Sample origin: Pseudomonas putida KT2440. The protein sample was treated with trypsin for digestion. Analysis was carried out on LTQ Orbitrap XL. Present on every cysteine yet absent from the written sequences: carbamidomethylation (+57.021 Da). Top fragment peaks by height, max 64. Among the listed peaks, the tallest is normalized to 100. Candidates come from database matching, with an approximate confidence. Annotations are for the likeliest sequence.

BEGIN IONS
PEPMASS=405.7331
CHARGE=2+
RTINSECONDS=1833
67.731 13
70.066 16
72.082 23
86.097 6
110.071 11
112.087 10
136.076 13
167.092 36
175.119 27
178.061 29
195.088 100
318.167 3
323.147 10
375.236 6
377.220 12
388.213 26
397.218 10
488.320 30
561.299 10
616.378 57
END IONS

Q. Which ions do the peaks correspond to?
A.
175.119  y(1)
375.236  y(3)
488.320  y(4)
616.378  y(5)
377.220  y(6)²⁺
195.088  b(2)
323.147  b(3)
167.092  a(2)
397.218  p-NH3²⁺
72.082  V immonium
86.097  L/I immonium
110.071  H immonium
112.087  R-NH3 immonium

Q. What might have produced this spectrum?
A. GHQLVTR
Match probability: 99%

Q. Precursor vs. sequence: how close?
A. The calculated m/z is 405.7327, so the error is +1.1 ppm.